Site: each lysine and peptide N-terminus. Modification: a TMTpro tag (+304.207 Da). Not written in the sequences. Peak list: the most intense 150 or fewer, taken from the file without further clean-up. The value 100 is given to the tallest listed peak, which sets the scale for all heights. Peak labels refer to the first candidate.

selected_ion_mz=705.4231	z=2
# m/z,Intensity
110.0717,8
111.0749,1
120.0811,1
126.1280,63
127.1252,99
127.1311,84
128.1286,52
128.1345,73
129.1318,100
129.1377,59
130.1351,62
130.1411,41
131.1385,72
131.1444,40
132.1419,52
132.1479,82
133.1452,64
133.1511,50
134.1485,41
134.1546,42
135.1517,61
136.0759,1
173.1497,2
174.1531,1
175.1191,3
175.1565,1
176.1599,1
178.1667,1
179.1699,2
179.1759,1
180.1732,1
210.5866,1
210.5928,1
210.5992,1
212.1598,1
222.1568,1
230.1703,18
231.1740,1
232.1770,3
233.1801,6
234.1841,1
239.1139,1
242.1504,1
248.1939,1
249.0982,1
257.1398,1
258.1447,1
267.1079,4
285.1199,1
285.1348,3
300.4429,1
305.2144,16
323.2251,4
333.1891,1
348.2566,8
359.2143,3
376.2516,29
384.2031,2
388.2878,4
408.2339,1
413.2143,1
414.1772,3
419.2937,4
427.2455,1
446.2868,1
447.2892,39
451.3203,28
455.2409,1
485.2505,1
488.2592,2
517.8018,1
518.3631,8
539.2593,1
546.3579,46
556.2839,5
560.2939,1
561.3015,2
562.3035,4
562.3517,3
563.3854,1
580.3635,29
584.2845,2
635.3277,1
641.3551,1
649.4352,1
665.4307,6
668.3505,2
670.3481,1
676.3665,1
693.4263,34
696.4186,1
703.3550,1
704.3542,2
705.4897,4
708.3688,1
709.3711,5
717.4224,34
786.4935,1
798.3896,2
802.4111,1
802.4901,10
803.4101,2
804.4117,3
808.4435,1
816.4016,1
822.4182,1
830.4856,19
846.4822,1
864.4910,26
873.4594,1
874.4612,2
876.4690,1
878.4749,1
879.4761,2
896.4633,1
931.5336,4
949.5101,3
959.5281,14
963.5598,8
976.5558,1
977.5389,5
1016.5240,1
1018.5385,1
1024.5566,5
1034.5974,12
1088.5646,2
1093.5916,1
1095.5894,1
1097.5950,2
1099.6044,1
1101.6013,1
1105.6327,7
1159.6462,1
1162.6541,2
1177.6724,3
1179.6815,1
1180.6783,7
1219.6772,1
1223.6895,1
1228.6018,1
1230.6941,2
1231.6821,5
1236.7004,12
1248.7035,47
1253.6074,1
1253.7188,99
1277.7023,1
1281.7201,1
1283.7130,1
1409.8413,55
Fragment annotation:
m/z 110.0717: imm(H)
m/z 111.0749: imm(H) 13C
m/z 120.0811: imm(F)
m/z 126.1280: reporter ion
m/z 127.1252: reporter ion
m/z 127.1311: reporter ion
m/z 128.1286: reporter ion
m/z 128.1345: reporter ion
m/z 129.1318: reporter ion
m/z 129.1377: reporter ion
m/z 130.1351: reporter ion
m/z 130.1411: reporter ion
m/z 131.1385: reporter ion
m/z 131.1444: reporter ion
m/z 132.1419: reporter ion
m/z 132.1479: reporter ion
m/z 133.1452: reporter ion
m/z 133.1511: reporter ion
m/z 134.1485: reporter ion
m/z 134.1546: reporter ion
m/z 135.1517: reporter ion
m/z 239.1139: int HE-CO
m/z 249.0982: int HE-H2O
m/z 257.1398: int FH-CO
m/z 267.1079: int HE
m/z 285.1348: int FH
m/z 305.2144: cleaved tag
m/z 348.2566: a(1)
m/z 376.2516: b(1)
m/z 384.2031: int VFH
m/z 414.1772: int FHE
m/z 419.2937: a(2)
m/z 447.2892: b(2)
m/z 451.3203: y(1)
m/z 455.2409: int AVFH
m/z 517.8018: y(6)²⁺
m/z 518.3631: a(3)
m/z 546.3579: b(3)
m/z 562.3517: y(2)-H2O
m/z 580.3635: y(2)
m/z 665.4307: a(4)
m/z 693.4263: b(4)
m/z 696.4186: prec-H2O²⁺
m/z 717.4224: y(3)
m/z 802.4901: a(5)
m/z 830.4856: b(5)
m/z 846.4822: y(4)-H2O
m/z 864.4910: y(4)
m/z 931.5336: a(6)
m/z 959.5281: b(6)
m/z 963.5598: y(5)
m/z 1034.5974: y(6)
m/z 1409.8413: prec
Candidate sequences:
* AAVFHEK: confident
PTMs: only the fixed ones
Precursor mass error: -0.5 ppm
Order not fixed by the main ion series: none

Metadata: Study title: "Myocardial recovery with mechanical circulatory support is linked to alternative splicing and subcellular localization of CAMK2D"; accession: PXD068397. The sample material stems from Homo sapiens. For digestion, trypsin was used. Instrument of acquisition: Q Exactive HF-X. Multiply charged fragments may be listed at their singly charged m/z, since the data were charge-deconvoluted.